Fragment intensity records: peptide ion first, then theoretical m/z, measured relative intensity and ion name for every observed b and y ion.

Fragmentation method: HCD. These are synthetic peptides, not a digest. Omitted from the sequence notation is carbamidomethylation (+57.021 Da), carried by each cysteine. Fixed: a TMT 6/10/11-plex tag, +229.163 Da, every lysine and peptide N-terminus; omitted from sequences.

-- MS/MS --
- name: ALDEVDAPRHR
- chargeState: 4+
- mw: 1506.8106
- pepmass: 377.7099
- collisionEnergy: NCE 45
mass/charge         relative abundance  Annotation
===========================================================
156.593             1                   y2++
175.119             95                  y1
283.169             8                   y4++
301.207             100                 b1
312.178             16                  y2
318.688             23                  y5++
376.202             8                   y6++
414.291             24                  b2
490.257             2                   y8++
529.318             37                  b3
636.369             2                   y5
658.361             5                   b4

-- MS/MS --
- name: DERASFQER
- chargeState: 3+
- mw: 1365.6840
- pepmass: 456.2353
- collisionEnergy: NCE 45
mass/charge         relative abundance  Annotation
===========================================================
175.119             100                 y1
304.162             11                  y2
315.674             13                  b3++
345.197             65                  b1
351.193             4                   b4++
394.709             11                  b5++
432.220             19                  y3
447.233             7                   y7++
468.243             5                   b6++
474.240             22                  b2
511.754             13                  y8++
532.272             3                   b7++
579.289             16                  y4
666.321             25                  y5
737.358             27                  y6
788.410             2                   b5

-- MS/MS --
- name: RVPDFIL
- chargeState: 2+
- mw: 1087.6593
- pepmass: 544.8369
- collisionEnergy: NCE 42
mass/charge         relative abundance  Annotation
===========================================================
132.102             2                   y1
245.186             2                   y2
349.213             100                 b4++
386.271             4                   b1
422.748             12                  b5++
479.290             2                   b6++
485.340             1                   b2
697.419             16                  b4
844.488             5                   b5

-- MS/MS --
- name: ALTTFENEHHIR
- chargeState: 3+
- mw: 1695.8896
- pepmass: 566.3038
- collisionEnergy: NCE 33
mass/charge         relative abundance  Annotation
===========================================================
175.119             57                  y1
213.135             4                   y3++
281.664             46                  y4++
288.203             38                  y2
301.207             10                  b1
346.185             8                   y5++
403.207             30                  y6++
414.291             17                  b2
425.262             79                  y3
467.728             13                  y7++
515.339             33                  b3
541.262             15                  y8++
562.321             87                  y4
591.786             5                   y9++
616.387             100                 b4
636.825             22                  b9++
642.310             4                   y10++
691.363             36                  y5
705.354             25                  b10++
761.896             14                  b11++
763.455             36                  b5
805.406             44                  y6
892.498             31                  b6
934.449             28                  y7
1006.541            13                  b7
1081.517            8                   y8
1135.583            15                  b8

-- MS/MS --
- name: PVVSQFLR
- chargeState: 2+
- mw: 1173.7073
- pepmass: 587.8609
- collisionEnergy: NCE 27
mass/charge         relative abundance  Annotation
===========================================================
175.119             100                 y1
288.203             4                   y2
426.291             24                  b2
525.360             26                  b3
612.392             9                   b4
650.362             19                  y5
740.450             34                  b5
749.430             15                  y6
848.499             10                  y7
887.519             39                  b6
1000.603            40                  b7

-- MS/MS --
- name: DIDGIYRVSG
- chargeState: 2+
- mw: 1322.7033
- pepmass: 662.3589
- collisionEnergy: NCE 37
mass/charge         relative abundance  Annotation
===========================================================
163.071             5                   y2
262.140             2                   y3
345.197             2                   b1
418.241             4                   y4
458.281             24                  b2
531.793             21                  b7++
573.308             47                  b3
581.304             6                   y5
624.843             4                   b9++
630.330             30                  b4
694.388             3                   y6
743.414             57                  b5
751.410             100                 y7
866.437             46                  y8
906.477             14                  b6
979.521             2                   y9

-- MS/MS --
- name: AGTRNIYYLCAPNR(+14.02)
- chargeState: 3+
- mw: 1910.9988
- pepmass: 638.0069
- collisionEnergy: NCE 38
mass/charge         relative abundance  Annotation
===========================================================
189.135             100                 y1
301.207             14                  b1
308.192             33                  b4++
358.229             43                  b2
365.214             24                  b5++
400.230             41                  y3
421.756             20                  b6++
471.267             51                  y4
503.288             44                  b7++
584.819             80                  b8++
631.298             88                  y5
641.361             53                  b9++
721.377             98                  b10++
744.382             73                  y6
756.895             43                  b11++
862.443             28                  b13++
907.445             56                  y7
1070.509            34                  y8
1183.593            15                  y9

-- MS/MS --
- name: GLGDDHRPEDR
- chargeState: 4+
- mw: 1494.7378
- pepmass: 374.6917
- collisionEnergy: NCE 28
mass/charge         relative abundance  Annotation
===========================================================
175.119             27                  y1
258.624             7                   y4++
270.472             46                  y6+++
287.192             59                  b1
290.146             6                   y2
308.814             54                  y7+++
327.509             7                   b7+++
336.675             26                  y5++
347.157             11                  y8+++
366.164             30                  y9+++
400.276             34                  b2
405.204             100                 y6++
412.709             3                   b6++
441.216             4                   b10+++
457.297             32                  b3
462.718             24                  y7++
490.759             3                   b7++
516.241             13                  y4
520.231             25                  y8++
548.742             29                  y9++
572.324             34                  b4
687.351             12                  b5

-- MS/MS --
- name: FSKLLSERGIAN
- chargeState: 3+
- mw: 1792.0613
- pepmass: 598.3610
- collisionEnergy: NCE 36
mass/charge         relative abundance  Annotation
===========================================================
133.061             76                  y1
204.098             57                  y2
317.182             2                   y3
374.203             3                   y4
377.239             44                  b1
411.268             54                  b3++
464.271             13                  b2
467.810             71                  b4++
524.352             100                 b5++
567.868             44                  b6++
632.389             70                  b7++
659.347             5                   y6
665.406             11                  y10++
708.922             43                  y11++
710.440             5                   b8++
738.951             8                   b9++
746.379             22                  y7
795.493             8                   b10++
831.011             5                   b11++
859.463             11                  y8
972.547             8                   y9

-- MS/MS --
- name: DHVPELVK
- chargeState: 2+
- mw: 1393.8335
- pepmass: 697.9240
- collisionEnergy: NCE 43
mass/charge         relative abundance  Annotation
===========================================================
345.197             77                  b1
376.276             40                  y1
475.344             17                  y2
482.256             100                 b2
581.324             34                  b3
588.428             15                  y3
717.471             5                   y4
807.420             4                   b5
814.524             53                  y5
913.592             4                   y6
920.504             2                   b6
1050.651            1                   y7

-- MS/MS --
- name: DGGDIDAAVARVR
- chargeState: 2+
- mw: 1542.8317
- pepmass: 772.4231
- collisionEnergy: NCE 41
mass/charge         relative abundance  Annotation
===========================================================
175.119             60                  y1
274.187             18                  y2
345.197             52                  b1
371.738             13                  y7++
459.240             6                   b3
485.793             8                   y9++
574.267             100                 b4
600.328             11                  y12++
635.833             19                  b11++
687.351             13                  b5
802.378             77                  b6
873.415             28                  b7
944.452             39                  b8
970.579             13                  y9
1043.521            15                  b9
1369.727            12                  b12

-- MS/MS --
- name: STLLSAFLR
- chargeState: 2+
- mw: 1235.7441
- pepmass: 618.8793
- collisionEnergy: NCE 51
mass/charge         relative abundance  Annotation
===========================================================
175.119             99                  y1
288.203             12                  y2
317.202             34                  b1
418.250             77                  b2
435.271             7                   y3
506.309             6                   y4
531.334             100                 b3
593.341             8                   y5
644.418             56                  b4
706.425             5                   y6
731.450             46                  b5
802.487             7                   b6
819.509             4                   y7
920.556             3                   y8